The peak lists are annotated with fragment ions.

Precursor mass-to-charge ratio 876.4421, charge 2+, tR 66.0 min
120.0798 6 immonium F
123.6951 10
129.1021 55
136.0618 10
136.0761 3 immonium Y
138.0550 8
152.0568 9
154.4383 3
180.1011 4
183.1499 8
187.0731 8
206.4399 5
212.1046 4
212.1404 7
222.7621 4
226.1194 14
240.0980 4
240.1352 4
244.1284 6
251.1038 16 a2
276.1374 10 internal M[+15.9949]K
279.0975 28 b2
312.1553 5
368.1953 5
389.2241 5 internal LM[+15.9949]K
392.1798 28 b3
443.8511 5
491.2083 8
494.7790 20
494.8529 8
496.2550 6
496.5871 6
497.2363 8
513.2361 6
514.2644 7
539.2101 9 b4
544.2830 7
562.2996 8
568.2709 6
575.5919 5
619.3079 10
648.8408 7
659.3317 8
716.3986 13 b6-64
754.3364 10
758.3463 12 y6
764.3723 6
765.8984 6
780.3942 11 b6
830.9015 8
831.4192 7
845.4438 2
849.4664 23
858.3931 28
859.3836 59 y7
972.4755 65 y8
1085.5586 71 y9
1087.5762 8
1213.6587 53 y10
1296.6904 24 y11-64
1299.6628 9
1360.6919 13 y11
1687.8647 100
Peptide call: DYLM[+15.9949]KILTERGYSF (very strong, 99%)
Error: +5.5 ppm; Backbone bonds with an ion: 7 of 13; Order taken from the database: D1-Y2, E9-F14

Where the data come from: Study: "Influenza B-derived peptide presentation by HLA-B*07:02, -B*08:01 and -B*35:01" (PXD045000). Organism(s): Homo sapiens. The sample: strain: C1R.B*35:01; material: B-lymphoblastoid cells; genotype: transfected with HLA-B*35:01; treatment: uninfected; extract: HLA class I peptides immunopurified with W6/32 antibody; fraction: pool 8. The peptides went into the measurement without being digested by a protease. The measurements were made on Q Exactive.